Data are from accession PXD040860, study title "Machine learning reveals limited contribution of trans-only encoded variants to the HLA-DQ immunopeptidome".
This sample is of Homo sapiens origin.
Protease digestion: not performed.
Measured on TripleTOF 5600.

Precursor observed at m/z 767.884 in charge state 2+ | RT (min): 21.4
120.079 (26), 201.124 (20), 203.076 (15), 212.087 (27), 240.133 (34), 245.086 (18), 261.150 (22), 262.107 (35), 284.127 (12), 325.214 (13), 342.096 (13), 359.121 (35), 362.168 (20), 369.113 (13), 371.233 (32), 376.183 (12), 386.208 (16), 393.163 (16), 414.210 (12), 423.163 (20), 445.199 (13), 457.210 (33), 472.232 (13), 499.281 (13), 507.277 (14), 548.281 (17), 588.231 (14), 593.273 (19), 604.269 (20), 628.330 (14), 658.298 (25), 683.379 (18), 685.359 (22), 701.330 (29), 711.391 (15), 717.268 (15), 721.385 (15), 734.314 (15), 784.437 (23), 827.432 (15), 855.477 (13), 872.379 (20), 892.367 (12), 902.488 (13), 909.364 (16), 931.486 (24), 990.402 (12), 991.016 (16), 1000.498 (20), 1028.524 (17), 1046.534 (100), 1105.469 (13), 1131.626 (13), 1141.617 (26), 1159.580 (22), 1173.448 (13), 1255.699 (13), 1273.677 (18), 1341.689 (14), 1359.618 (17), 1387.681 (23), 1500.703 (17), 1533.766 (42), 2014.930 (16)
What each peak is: y2 at 262.107 | y5 at 604.269 | b3 at 371.233 | b4 at 499.281 | b5 at 628.330 | b6 at 685.359 | b7 at 784.437 | b8 at 931.486 | b9 at 1046.534 | b10 at 1159.580 | b11 at 1273.677 | b12 at 1387.681 | y2-NH3 at 245.086 | y3-NH3 at 359.121 | y6-NH3 at 734.314 | b2-H2O at 240.133 | b9-H2O at 1028.524 | b10-H2O at 1141.617 | a10 at 1131.626 | internal-DINN at 457.210 | imm F at 120.079
ID: EKIQEGVFDINNE - near certain
Molecular formula: C66H103N17O25
Matched intensity: 44%
Backbone bonds with an ion: 10 of 12
Protein: Ras-related protein Rab-2A (RAB2A, P61019)
Protein's organism: Homo sapiens
Order taken from the database: E1-I3